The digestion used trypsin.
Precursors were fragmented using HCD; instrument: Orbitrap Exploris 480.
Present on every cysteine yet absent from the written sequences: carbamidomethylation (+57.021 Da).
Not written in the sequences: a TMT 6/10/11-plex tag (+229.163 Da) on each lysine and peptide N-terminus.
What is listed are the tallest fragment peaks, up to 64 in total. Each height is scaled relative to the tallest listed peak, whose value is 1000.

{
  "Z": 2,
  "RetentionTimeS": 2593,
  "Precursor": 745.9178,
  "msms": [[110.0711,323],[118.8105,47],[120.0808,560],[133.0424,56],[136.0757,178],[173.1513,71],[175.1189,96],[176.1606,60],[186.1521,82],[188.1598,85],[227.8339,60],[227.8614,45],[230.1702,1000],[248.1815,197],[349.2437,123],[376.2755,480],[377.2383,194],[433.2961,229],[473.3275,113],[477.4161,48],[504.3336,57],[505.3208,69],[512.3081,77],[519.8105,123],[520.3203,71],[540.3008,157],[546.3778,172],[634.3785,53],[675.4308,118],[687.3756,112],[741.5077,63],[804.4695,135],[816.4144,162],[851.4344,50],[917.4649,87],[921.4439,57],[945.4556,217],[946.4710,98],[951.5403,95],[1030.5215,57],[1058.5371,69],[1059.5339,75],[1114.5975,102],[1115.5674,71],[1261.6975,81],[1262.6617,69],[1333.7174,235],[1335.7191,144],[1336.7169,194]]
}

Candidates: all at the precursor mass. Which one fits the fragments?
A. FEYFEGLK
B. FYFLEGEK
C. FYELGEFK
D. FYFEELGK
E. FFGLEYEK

FYFEELGK, labeled D.

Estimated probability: 99%
What each peak is: immonium F 120.0808; immonium Y 136.0757; whole tag 230.1702; a1 349.2437; y1 376.2755; b1 377.2383; y2 433.2961; a2 512.3081; b2 540.3008; y3 546.3778; y4 675.4308; b3 687.3756; y5 804.4695; b4 816.4144; a5 917.4649; b5 945.4556; y6 951.5403; b6 1058.5371; b6 13C 1059.5339; y7 1114.5975; b7 1115.5674